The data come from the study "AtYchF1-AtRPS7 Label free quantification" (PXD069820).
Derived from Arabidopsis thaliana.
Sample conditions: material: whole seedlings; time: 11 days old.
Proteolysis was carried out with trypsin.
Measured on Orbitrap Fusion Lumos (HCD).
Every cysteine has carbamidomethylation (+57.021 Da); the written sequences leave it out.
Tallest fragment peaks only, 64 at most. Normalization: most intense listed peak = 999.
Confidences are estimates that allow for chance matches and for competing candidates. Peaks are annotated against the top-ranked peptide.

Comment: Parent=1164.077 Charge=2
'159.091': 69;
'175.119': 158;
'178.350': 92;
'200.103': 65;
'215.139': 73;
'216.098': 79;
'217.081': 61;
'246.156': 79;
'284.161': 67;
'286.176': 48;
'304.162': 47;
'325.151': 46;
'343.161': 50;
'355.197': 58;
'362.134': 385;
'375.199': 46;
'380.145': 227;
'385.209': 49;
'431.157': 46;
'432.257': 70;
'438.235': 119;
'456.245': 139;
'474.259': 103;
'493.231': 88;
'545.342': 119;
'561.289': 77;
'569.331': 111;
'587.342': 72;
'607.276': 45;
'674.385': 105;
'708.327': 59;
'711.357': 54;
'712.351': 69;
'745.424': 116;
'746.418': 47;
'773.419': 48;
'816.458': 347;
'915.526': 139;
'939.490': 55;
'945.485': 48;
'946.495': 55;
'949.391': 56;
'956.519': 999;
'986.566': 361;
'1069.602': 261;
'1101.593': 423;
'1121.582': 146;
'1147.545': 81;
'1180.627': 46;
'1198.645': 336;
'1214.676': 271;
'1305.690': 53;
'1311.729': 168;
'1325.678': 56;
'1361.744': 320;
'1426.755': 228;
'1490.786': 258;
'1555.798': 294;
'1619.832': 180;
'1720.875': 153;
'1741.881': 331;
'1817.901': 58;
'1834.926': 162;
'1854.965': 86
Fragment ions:
175.119 y1
304.162 y2
432.257 y3
545.342 y4
674.385 y5
745.424 y6
816.458 y7
915.526 y8
986.566 y9
1101.593 y10
1214.676 y11
1361.744 y12
1490.786 y13
1619.832 y14
1720.875 y15
1834.926 y16
217.081 b2
380.145 b3
493.231 b4
607.276 b5
708.327 b6
1817.901 y16-NH3
362.134 b3-H2O
216.098 int NT
385.209 int AAEL
Peptide: DTYLNTEEFIDAVAAELKER
Estimated probability: 99%
Modifications: none; Elemental formula: C102H159N25O37; Monoisotopic mass: 2326.1329 Da; Bonds covered: 18 of 19; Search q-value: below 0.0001; Measured neutral mass: 2326.139 Da
Probable co-eluting peptide: TSITALWEDIEIPANSIVEAR [z=2] - y2 246.156, y3 375.199, b5 474.259, b6 587.342, b7 773.419, y9 956.519, y10 1069.602, y11 1198.645, y12 1311.729, y13 1426.755, y14 1555.798, y15 1741.881, y16 1854.965